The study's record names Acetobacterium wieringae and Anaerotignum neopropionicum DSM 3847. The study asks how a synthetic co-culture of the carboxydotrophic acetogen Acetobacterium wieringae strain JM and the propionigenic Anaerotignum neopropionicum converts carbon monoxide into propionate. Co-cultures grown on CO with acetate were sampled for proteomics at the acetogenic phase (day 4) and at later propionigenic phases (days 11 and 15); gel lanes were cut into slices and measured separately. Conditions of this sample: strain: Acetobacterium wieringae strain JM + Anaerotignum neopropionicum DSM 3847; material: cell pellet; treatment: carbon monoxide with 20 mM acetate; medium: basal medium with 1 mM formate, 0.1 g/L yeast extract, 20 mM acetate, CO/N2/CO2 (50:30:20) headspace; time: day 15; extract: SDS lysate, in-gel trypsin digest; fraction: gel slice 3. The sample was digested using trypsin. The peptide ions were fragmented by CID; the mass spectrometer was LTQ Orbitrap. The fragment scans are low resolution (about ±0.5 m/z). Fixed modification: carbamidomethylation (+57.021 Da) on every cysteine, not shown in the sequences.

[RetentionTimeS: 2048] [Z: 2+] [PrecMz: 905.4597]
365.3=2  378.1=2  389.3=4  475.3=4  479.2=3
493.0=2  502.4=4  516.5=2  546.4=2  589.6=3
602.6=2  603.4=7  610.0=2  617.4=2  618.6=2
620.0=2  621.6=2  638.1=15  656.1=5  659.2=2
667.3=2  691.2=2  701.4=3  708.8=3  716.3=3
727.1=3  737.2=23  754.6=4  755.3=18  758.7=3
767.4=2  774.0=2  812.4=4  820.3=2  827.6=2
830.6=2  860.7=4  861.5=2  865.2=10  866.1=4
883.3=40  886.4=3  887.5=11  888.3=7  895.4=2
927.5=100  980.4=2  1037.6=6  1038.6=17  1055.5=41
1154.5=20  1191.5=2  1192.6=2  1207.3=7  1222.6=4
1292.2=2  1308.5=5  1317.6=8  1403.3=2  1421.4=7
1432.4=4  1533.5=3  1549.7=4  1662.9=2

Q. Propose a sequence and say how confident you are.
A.
1. EFTDYVQPNLTLQNK	secure, 99%

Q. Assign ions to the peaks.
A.
- 378.1: b3
- 389.3: y3
- 475.3: b4-H2O
- 502.4: y4
- 603.4: y5
- 638.1: b5-H2O
- 656.1: b5
- 716.3: y6
- 727.1: a6
- 737.2: b6-H2O
- 755.3: b6
- 767.4: y13^2
- 812.4: y7-H2O
- 830.6: y7
- 865.2: b7-H2O
- 866.1: b7-H2O isotope
- 883.3: b7
- 927.5: y8
- 980.4: b8
- 1037.6: y9-H2O
- 1038.6: y9-NH3
- 1055.5: y9
- 1154.5: y10
- 1207.3: b10
- 1308.5: b11
- 1317.6: y11
- 1533.5: y13
- 1549.7: b13

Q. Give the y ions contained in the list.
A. y3, y4, y5, y6, y7, y8, y9, y10, y11 and y13.

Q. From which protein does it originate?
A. Lipoprotein (FXB42_04665, A0A5D0WT83, Acetobacterium wieringae), residues 62 to 76 (not unique: other genes encoding it, 1).